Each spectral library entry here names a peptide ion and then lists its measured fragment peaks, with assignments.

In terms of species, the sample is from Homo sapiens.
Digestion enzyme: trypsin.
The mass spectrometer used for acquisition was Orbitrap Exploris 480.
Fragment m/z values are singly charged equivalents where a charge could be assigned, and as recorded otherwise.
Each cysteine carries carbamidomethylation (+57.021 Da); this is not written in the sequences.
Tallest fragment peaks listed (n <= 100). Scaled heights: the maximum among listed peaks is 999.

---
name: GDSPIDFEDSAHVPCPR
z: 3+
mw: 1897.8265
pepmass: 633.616
mass: [110.071,112.087,120.080,127.050,129.102,136.075,147.112,157.097,159.112,173.056,175.119,183.149,185.092,187.107,197.092,201.123,203.117,211.143,229.118,243.080,251.121,261.090,261.155,267.119,272.172,295.111,311.134,326.171,332.127,339.130,390.198,500.282,503.283,529.254,576.322,602.264,603.359,628.321,675.392,692.419,723.365,764.390,765.383,765.389,794.404,802.296,804.439,820.379,821.466,836.417,882.522,895.398,901.367,917.521,923.450,934.549,944.479,973.410,988.555,1001.568,1005.587,1012.434,1027.557,1038.476,1074.598,1076.618,1130.626,1143.634,1167.519,1174.644,1183.655,1201.666,1247.656,1265.664,1267.687,1268.700,1314.588,1429.614,1542.696,1639.752,1843.923]
relInt: [78,12,24,16,23,17,16,13,58,17,66,51,14,13,17,12,15,22,17,18,14,15,17,56,12,12,15,19,38,13,16,31,15,189,12,14,11,41,20,32,26,18,15,56,30,16,29,17,18,13,16,12,20,33,14,18,11,39,20,20,15,29,20,29,11,30,40,155,28,40,77,999,68,790,12,31,49,112,38,29,11]
ann: ["H immonium","R-NH3 immonium","F immonium",null,null,null,null,null,null,"b2","y1",null,null,null,null,null,null,null,null,null,null,null,null,null,"y2",null,null,null,null,"b4-H2O",null,null,null,"y4",null,null,null,"y5",null,null,null,null,"y6",null,null,null,null,"y14++",null,"y7",null,null,null,null,"y8",null,null,null,null,null,null,null,null,"y9",null,null,null,null,"y10",null,null,null,null,null,null,null,"y11","y12","y13","y14",null]
Estimated probability: 0.99